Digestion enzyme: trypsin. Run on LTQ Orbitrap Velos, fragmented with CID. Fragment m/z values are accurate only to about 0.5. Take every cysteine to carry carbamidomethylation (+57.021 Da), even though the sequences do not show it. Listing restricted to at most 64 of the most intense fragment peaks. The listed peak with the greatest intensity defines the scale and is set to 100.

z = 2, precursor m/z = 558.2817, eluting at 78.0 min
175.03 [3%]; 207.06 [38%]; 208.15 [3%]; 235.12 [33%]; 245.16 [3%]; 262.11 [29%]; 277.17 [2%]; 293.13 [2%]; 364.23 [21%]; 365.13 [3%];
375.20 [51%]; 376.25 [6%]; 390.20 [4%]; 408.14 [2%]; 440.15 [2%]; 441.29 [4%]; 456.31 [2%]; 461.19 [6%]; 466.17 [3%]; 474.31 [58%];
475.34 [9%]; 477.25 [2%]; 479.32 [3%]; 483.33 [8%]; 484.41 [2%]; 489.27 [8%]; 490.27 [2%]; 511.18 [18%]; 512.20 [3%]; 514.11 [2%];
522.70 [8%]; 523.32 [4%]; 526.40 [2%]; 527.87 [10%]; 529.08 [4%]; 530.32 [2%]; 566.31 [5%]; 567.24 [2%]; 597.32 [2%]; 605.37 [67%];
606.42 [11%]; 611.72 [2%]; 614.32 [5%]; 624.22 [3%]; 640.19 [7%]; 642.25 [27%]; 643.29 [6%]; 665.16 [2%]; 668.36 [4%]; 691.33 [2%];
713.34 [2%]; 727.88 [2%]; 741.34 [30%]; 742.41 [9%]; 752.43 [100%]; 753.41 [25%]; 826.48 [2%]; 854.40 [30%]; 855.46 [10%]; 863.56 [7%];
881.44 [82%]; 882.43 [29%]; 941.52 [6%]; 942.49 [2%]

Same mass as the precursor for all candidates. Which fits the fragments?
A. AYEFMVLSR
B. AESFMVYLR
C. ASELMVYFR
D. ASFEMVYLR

Select A (AYEFMVLSR).

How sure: 0.99
Ions assigned: 175.03 y1; 207.06 a2; 235.12 b2; 245.16 y2-NH3; 262.11 y2; 364.23 b3; 365.13 b3 iso1; 375.20 y3; 376.25 y3 iso1; 441.29 y7^2; 456.31 y4-H2O; 474.31 y4; 475.34 y4 iso1; 511.18 b4; 512.20 b4 iso1; 605.37 y5; 606.42 y5 iso1; 624.22 b5-H2O; 642.25 b5; 643.29 b5 iso1; 713.34 a6; 741.34 b6; 742.41 b6 iso1; 752.43 y6; 753.41 y6 iso1; 854.40 b7; 855.46 b7 iso1; 881.44 y7; 882.43 y7 iso1; 941.52 b8; 942.49 b8 iso1